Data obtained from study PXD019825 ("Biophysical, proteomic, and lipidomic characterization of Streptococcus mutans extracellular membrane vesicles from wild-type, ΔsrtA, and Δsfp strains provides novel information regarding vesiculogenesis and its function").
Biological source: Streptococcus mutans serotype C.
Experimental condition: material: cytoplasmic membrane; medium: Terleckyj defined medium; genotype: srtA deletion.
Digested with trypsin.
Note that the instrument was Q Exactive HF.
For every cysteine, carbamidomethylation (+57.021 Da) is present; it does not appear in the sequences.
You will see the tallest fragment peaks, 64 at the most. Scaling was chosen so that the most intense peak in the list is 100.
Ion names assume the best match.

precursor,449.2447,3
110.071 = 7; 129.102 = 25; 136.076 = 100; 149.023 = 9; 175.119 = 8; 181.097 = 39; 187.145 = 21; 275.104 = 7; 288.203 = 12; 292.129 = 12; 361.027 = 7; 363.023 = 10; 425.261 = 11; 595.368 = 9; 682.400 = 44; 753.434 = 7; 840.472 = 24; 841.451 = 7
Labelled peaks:
y(1) +R: 175.119
y(2) +L: 288.203
y(3) +H: 425.261
y(5) +GI: 595.368
y(6) +S: 682.400
y(7) +A: 753.434
y(8) +S: 840.472
b(2) +YQ: 292.129
b(2)-NH3: 275.104
imm. H: 110.071
imm. Y: 136.076
ID: YQLTSASGIHLR
Chance of being right: 0.99
Other possibilities: none
Monoisotopic mass: 1344.7150 Da
Precursor error: -2.0 ppm
Bonds covered: 8 of 11
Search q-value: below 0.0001
Organism: Streptococcus mutans
Precursor neutral mass: 1344.712 Da